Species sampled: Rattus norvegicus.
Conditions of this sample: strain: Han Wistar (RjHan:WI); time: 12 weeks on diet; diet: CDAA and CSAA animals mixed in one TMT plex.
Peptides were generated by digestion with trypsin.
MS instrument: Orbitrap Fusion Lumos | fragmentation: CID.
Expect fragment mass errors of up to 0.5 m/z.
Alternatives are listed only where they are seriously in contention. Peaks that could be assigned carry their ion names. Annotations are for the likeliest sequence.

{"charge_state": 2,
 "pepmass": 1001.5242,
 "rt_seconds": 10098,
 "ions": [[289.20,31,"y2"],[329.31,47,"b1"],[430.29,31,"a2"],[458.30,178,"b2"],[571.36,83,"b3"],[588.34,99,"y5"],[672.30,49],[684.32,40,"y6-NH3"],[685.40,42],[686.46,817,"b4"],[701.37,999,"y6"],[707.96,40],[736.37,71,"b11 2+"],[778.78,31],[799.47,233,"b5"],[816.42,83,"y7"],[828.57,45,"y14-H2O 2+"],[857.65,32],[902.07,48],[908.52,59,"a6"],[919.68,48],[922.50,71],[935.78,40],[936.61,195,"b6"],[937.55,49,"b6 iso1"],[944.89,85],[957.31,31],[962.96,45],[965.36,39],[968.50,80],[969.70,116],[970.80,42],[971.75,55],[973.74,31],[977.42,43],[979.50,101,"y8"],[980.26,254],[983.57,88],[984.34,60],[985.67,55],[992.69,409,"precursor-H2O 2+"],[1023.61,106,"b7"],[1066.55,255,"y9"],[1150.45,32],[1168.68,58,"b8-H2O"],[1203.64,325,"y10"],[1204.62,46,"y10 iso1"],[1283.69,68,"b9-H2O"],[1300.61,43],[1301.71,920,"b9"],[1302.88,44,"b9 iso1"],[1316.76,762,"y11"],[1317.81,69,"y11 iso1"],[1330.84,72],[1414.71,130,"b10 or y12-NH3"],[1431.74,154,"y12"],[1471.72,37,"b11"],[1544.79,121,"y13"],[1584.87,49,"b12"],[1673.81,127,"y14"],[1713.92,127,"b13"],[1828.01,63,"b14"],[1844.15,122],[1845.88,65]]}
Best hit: [TMT6plex]-VELDLHSYDLGIENR
Probability: 99%
Modified residues: a TMT 6/10/11-plex tag on the N-terminus
Chemical formula: C85[13C]4H141N22[15N]O29
Share of listed intensity explained: 80%
Cleavages seen: 14 of 14
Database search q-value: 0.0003
Peptide ends: one end was not made by the enzyme